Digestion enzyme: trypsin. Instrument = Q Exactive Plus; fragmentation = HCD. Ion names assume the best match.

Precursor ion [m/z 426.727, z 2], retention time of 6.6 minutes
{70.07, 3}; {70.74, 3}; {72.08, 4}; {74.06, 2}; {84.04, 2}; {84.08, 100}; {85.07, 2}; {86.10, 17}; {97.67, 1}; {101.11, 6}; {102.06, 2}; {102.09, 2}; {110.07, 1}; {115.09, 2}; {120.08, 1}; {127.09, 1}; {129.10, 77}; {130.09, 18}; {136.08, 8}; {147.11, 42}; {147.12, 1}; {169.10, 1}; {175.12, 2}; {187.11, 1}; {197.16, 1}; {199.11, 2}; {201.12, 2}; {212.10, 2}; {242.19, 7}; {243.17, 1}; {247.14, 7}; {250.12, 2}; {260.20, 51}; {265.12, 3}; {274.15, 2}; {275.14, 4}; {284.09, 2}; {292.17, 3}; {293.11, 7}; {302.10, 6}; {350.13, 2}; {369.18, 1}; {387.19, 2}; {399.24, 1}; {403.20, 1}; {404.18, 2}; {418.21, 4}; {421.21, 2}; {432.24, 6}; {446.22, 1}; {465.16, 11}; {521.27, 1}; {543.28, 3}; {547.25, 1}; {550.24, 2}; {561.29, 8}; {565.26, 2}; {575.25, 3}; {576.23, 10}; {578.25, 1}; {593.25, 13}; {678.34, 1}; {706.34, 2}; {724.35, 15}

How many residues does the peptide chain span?
7 residues.

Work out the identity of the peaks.
  147.11 y1
  260.20 y2
  432.24 y4
  561.29 y5
  724.35 y6
  292.17 b2
  421.21 b3
  593.25 b5
  706.34 b6
  129.10 y1-H2O
  130.09 y1-NH3
  242.19 y2-H2O
  243.17 y2-NH3
  543.28 y5-H2O
  274.15 b2-H2O
  275.14 b2-NH3
  403.20 b3-H2O
  404.18 b3-NH3
  575.25 b5-H2O
  576.23 b5-NH3
  101.11 a1
  565.26 a5
  418.21 precursor-NH3(2+)
  265.12 int. YE-CO
  284.09 int. EGD-H2O
  293.11 int. YE
  302.10 int. EGD
  350.13 int. YEG
  465.16 int. YEGD
  84.04 imm. E-H2O
  84.08 imm. K-NH3
  86.10 imm. L/I
  102.06 imm. E
  136.08 imm. Y

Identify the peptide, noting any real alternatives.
{"KYEGDIK": "98%"}